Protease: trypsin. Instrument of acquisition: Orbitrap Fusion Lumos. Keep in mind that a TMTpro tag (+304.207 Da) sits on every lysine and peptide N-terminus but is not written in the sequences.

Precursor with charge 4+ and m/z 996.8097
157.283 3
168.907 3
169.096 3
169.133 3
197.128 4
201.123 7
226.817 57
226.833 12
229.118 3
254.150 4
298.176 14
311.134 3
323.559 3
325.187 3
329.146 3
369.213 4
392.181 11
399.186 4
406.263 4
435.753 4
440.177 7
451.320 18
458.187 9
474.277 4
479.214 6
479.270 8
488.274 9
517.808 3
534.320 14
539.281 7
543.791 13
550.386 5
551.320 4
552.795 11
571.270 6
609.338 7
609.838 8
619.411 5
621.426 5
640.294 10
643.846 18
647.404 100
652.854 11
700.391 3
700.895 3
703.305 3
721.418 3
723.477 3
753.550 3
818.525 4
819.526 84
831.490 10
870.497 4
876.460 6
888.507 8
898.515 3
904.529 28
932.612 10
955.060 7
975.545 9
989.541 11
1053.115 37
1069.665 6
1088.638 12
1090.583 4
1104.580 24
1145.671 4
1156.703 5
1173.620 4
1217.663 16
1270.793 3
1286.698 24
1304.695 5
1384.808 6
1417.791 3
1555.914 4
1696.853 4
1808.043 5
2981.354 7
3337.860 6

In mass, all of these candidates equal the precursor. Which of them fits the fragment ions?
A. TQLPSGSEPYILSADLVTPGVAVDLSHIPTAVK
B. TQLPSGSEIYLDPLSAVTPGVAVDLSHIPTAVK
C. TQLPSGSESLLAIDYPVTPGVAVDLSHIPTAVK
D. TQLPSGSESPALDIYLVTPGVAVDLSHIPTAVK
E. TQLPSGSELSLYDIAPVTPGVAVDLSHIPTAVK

Answer: E

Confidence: almost certain, 99%
Annotated peaks:
y1 451.320
y2 550.386
y3 621.426
y5 819.526
y6 932.612
y7 1069.665
y8 1156.703
y10 1384.808
y15 1808.043
y15^2+ 904.529
y16^2+ 955.060
y18^2+ 1053.115
y19^2+ 1088.638
y30 3337.860
b1 406.263
b2 534.320
b3 647.404
b5 831.490
b6 888.507
b7 975.545
b8 1104.580
b9 1217.663
b10 1304.695
b11 1417.791
b6-H2O 870.497
b10-H2O 1286.698
a3 619.411
AP internal 169.096
PV-CO internal 169.133
PV internal 197.128
LS internal 201.123
DI internal 229.118
PGV internal 254.150
LPS internal 298.176
PGVA internal 325.187
PSGS internal 329.146
APVT internal 369.213
LYD internal 392.181
PSGSE internal 458.187
SLYD internal 479.214
PGVAVD internal 539.281
PVTPGV internal 551.320
PSGSEL internal 571.270